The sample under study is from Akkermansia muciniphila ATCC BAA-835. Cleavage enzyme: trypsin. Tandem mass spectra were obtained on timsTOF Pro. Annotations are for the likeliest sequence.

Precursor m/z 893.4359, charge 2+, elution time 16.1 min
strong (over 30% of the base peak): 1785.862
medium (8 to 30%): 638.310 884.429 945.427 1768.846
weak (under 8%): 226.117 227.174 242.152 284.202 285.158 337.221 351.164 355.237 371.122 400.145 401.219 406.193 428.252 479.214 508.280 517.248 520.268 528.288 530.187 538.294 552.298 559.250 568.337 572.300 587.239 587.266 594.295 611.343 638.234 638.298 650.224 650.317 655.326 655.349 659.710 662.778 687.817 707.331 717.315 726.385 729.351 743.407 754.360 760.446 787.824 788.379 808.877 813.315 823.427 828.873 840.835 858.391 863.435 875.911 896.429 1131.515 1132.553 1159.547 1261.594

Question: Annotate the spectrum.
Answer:
528.288: y4
729.351: y6 +SN
858.391: y7 +E
945.427: y8 +S
1131.515: y10 +SV
687.817: y12++ +NE
242.152: b2 +QL
355.237: b3 +L
655.349: b6 +GNE
707.331: y13-H2O++
337.221: b3-H2O
508.280: b5-H2O
638.310: b6-NH3
823.427: b8-H2O
884.429: parent-H2O++
285.158: internal LGN

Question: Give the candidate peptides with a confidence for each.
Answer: QLLGNESVSESNFYAK
Conf.: 99%
Not ruled out: none